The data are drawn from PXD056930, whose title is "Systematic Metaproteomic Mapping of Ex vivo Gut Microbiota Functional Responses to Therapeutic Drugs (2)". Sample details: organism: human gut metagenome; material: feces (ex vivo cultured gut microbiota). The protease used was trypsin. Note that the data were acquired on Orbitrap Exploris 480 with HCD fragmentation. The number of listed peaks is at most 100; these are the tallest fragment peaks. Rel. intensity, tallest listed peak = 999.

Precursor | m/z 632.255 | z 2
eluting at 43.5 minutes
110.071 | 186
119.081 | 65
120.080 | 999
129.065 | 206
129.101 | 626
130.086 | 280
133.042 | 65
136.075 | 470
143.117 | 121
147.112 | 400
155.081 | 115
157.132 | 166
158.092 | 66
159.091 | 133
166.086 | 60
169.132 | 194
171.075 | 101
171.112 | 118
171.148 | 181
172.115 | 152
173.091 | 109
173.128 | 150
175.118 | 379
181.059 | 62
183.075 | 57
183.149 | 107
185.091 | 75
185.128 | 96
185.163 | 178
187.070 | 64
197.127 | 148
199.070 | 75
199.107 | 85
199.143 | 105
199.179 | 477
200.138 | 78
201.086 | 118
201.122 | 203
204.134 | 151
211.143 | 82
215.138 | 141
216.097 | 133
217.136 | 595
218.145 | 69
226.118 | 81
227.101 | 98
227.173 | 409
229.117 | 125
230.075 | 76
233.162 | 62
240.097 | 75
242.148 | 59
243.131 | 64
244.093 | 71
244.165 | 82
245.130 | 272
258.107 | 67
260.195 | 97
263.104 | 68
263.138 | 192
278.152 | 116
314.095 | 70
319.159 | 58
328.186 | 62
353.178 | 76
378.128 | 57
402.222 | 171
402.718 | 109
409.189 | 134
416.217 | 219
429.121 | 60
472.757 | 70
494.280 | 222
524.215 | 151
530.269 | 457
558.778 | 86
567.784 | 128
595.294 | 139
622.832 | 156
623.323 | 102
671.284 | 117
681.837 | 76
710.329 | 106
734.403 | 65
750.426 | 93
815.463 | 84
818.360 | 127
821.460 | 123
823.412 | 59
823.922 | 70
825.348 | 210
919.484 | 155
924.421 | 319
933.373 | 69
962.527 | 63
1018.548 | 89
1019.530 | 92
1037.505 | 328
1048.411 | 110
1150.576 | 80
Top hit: TNDDFFDMMK
Match probability: 0.99
Alternatives: nothing close
Mods: none | Chemical formula: C54H78N12O19S2 | Bonds covered: 8 of 9
Fragment annotation:
- 120.080: imm(F)
- 129.101: y1-H2O+
- 130.086: y1-NH3+
- 147.112: y1+
- 199.070: b2-NH3+
- 216.097: b2+
- 278.152: y2+
- 314.095: b3-NH3+
- 409.189: y3+
- 429.121: b4-NH3+
- 524.215: y4+
- 671.284: y5+
- 818.360: y6+
- 933.373: y7+
- 1048.411: y8+